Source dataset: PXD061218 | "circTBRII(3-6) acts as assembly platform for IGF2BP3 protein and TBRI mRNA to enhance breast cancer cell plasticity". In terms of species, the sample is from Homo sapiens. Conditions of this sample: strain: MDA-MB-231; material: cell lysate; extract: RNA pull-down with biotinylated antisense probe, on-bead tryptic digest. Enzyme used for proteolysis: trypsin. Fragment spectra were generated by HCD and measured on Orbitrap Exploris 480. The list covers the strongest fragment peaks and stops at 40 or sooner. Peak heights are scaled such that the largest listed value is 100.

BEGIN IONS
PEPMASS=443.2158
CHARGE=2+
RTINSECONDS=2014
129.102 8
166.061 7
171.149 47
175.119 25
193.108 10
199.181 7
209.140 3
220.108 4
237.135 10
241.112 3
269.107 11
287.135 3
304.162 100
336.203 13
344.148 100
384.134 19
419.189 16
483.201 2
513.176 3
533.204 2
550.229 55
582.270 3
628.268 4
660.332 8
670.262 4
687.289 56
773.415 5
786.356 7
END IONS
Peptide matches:
#1 VVHMDER	very strong, 99%
Modifications: none
Theoretical neutral mass: 884.4174 Da
Mass error: -0.4 ppm
Matched intensity: 90%
Backbone bonds with an ion: 6 of 6
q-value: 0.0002
Species: Homo sapiens
Peptide ends: one end was not made by the enzyme
Order taken from the database: none
Marked peaks: 175.12 is y1, 304.16 is y2, 419.19 is y3, 550.23 is y4, 687.29 is y5, 344.15 is y5++, 786.36 is y6, 336.20 is b3, 582.27 is b5, 287.14 is y2-NH3, 533.20 is y4-NH3, 670.26 is y5-NH3, 171.15 is a2, 209.14 is internal VH-CO, 237.14 is internal VH, 241.11 is internal HM-CO, 269.11 is internal HM, 384.13 is internal HMD, 483.20 is internal VHMD, 513.18 is internal HMDE